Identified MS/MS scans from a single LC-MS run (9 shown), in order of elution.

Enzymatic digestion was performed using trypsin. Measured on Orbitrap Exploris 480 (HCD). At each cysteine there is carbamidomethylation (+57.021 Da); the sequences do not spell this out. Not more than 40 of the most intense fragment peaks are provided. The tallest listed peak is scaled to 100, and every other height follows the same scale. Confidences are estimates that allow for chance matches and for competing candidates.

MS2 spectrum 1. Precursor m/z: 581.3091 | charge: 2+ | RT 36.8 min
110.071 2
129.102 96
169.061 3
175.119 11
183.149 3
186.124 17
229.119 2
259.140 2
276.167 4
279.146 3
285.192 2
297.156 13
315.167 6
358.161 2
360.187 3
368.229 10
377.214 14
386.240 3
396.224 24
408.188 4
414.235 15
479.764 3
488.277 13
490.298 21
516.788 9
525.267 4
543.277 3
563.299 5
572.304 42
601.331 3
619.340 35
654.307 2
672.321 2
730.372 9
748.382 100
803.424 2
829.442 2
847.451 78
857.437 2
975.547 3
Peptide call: EGKVEEITTR (confidence 99%)
Precursor error: -0.1 ppm
Annotated peaks:
169.061 b2-H2O
175.119 y1
186.124 int(GK)
229.119 int(VE)
259.140 y2-NH3
276.167 y2
285.192 int(GKV)
297.156 b3-H2O
315.167 b3
358.161 int(VEE)
360.187 y3-NH3
377.214 y3
386.240 a4
396.224 b4-H2O
414.235 b4
479.764 y8-NH3(2+)
488.277 y8(2+)
490.298 y4
516.788 y9(2+)
525.267 b5-H2O
543.277 b5
572.304 p-H2O(2+)
601.331 y5-H2O
619.340 y5
654.307 b6-H2O
672.321 b6
730.372 y6-H2O
748.382 y6
829.442 y7-H2O
847.451 y7
975.547 y8

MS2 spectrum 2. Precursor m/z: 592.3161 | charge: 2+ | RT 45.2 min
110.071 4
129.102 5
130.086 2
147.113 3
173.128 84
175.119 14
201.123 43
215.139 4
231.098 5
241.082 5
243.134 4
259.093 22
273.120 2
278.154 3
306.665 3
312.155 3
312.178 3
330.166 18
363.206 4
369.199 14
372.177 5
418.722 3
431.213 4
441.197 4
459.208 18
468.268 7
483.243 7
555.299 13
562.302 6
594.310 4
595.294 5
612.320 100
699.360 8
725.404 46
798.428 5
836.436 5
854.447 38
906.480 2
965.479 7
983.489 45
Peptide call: GGASLVHGVQMK (confidence 90%)
Precursor error: -0.2 ppm
Annotated peaks:
110.071 imm(H)
129.102 y1-H2O
130.086 y1-NH3
147.113 y1
273.120 b4
278.154 y2
562.302 y5
699.360 y6
798.428 y7
906.480 b10
Further peaks fit a co-eluting peptide: SLEEIGSVGHR, 2+, precursor 592.31. Ions: y1 175.119, b2 201.123, y2 312.178, b3 330.166, y3 369.199, b4 459.208, y4 468.268, y5 555.299, y6 612.320, y7 725.404, y8 854.447, y9 983.489

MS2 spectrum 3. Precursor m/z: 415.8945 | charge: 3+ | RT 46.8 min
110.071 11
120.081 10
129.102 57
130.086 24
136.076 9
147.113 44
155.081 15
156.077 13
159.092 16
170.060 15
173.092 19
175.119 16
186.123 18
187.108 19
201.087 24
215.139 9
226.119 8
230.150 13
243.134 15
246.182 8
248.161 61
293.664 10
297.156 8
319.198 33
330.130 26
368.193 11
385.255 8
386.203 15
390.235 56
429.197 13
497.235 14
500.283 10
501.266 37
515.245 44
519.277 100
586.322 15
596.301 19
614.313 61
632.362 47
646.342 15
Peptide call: GKAEEVIEAATK (confidence 99%)
Precursor error: +0.4 ppm
Annotated peaks:
120.081 b3-H2O(2+)
129.102 y1-H2O
130.086 y1-NH3
147.113 y1
155.081 int(AT-H2O)
173.092 int(AT)
186.123 b2
187.108 y4-NH3(2+)
201.087 int(AE)
215.139 int(IE-CO)
230.150 y2-H2O
243.134 int(IE)
248.161 y2
319.198 y3
330.130 int(AEE)
368.193 b4-H2O
386.203 b4
390.235 y4
429.197 int(AEEV)
497.235 b5-H2O
501.266 y5-H2O
515.245 b5
519.277 y5
586.322 a6
596.301 b6-H2O
614.313 b6
632.362 y6

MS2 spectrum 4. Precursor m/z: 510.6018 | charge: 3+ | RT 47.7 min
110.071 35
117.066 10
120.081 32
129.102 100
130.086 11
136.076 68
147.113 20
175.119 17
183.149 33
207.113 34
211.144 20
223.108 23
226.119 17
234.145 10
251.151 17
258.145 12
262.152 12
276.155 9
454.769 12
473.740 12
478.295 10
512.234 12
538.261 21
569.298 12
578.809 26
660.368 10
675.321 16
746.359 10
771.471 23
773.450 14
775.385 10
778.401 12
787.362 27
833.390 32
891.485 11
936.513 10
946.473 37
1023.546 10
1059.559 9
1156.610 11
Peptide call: MNKPILSAHFESR (confidence 99%)
Precursor error: +1.0 ppm
Annotated peaks:
110.071 imm(H)
120.081 imm(F)
175.119 y1
262.152 y2
473.740 y8(2+)
538.261 y4
578.809 y10(2+)
675.321 y5
746.359 y6
833.390 y7
946.473 y8
1059.559 y9
1156.610 y10
Further peaks fit a co-eluting peptide: GSSYNSYLIRDEK, 3+, precursor 511.25. Ions: y1 147.113, y2 276.155, y5 660.368, y6 773.450, y7 936.513, y8 1023.546

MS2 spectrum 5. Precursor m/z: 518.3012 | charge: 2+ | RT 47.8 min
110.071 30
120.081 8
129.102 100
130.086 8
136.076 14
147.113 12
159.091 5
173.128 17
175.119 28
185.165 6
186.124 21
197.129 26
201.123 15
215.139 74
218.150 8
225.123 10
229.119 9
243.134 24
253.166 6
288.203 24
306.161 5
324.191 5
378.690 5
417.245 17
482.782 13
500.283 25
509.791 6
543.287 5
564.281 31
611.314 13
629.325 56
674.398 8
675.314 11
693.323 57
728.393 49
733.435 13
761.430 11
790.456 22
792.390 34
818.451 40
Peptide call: IRLFGSSGKA (confidence 90%)
Precursor error: +0.5 ppm
Annotated peaks:
120.081 imm(F)
201.123 y2-NH3
218.150 y2
225.123 y5(2+)
253.166 b2-NH3
509.791 p-NH3(2+)
674.398 b6
733.435 a7
761.430 b7
790.456 a8
818.451 b8

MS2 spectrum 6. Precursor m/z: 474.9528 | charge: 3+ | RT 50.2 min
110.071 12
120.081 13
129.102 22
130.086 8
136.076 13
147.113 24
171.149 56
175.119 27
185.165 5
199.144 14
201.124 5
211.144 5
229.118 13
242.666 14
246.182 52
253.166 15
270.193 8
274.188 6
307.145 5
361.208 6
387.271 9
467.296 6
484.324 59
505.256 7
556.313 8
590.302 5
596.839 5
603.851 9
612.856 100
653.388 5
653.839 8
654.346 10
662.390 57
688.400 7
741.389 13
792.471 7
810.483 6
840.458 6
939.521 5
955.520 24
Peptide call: VVIRPSGTEPLVR (confidence 99%)
Precursor error: +0.8 ppm
Annotated peaks:
171.149 a2
175.119 y1
199.144 b2
211.144 int(PL)
242.666 y4(2+)
270.193 int(IR)
274.188 y2
387.271 y3
467.296 y4-NH3
484.324 y4
556.313 y10(2+)
603.851 y11-H2O(2+)
612.856 y11(2+)
653.388 y12-H2O(2+)
662.390 y12(2+)
792.471 b8-H2O
810.483 b8
840.458 y8-H2O
939.521 b9
955.520 y9

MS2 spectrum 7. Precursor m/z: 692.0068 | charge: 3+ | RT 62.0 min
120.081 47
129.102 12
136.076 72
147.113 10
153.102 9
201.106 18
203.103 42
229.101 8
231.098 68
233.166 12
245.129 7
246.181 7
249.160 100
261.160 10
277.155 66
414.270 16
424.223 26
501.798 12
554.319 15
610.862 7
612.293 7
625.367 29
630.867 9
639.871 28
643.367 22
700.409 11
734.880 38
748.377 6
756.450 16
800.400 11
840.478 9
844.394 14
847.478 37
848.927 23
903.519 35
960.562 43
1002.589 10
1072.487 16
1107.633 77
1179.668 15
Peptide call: TEFPMPNFDRVDPNPAVK (confidence 90%)
Precursor error: -0.2 ppm
Annotated peaks:
120.081 imm(F)
129.102 y1-H2O
147.113 y1
203.103 a2
231.098 b2
246.181 y2
414.270 y4
625.367 y6
734.880 y13(2+)
800.400 y14(2+)
848.927 y15(2+)

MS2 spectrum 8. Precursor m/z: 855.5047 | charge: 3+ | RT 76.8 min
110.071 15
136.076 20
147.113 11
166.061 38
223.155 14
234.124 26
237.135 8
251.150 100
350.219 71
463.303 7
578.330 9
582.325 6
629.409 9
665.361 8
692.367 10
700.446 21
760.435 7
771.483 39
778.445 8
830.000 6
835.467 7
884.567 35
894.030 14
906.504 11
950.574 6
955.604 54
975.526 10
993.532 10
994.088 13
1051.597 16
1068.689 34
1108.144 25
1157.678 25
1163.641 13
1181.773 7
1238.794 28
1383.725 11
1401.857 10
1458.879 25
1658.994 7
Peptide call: IHVIDSLGASLGYGLLALAANRLVK (confidence 99%)
Precursor error: +2.8 ppm
Annotated peaks:
110.071 imm(H)
136.076 imm(Y)
147.113 y1
223.155 a2
237.135 int(HV)
251.150 b2
350.219 b3
463.303 b4
578.330 b5
582.325 b12(2+)
629.409 y5
665.361 b6
692.367 b14(2+)
700.446 y6
760.435 b7-H2O
771.483 y7
778.445 b7
830.000 y16(2+)
835.467 b8
884.567 y8
894.030 y18(2+)
906.504 b9
950.574 y19(2+)
955.604 y9
975.526 b10-H2O
993.532 b10
994.088 y20(2+)
1051.597 y21(2+)
1068.689 y10
1108.144 y22(2+)
1157.678 y23(2+)
1163.641 b12
1181.773 y11
1238.794 y12
1383.725 b14
1401.857 y13
1458.879 y14
1658.994 y16

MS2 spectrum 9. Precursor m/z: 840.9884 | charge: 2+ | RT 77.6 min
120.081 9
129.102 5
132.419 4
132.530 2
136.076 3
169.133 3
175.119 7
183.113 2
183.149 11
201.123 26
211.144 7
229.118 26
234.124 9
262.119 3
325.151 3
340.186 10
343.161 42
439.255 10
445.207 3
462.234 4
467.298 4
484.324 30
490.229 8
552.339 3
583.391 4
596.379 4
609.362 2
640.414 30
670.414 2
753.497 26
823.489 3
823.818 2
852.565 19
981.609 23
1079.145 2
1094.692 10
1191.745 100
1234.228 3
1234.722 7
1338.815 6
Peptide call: DLNFPIEVIGVPIVR (confidence 99%)
Precursor error: +0.7 ppm
Annotated peaks:
120.081 imm(F)
175.119 y1
183.149 int(PI-CO)
201.123 a2
211.144 int(PI)
229.118 b2
234.124 int(NF-CO)
262.119 int(NF)
325.151 b3-H2O
340.186 int(PIE)
343.161 b3
439.255 int(PIEV)
462.234 a4
467.298 y4-NH3
484.324 y4
490.229 b4
552.339 int(PIEVI)
583.391 y5
596.379 y11(2+)
609.362 int(PIEVIG)
640.414 y6
753.497 y7
852.565 y8
981.609 y9
1094.692 y10
1191.745 y11
1338.815 y12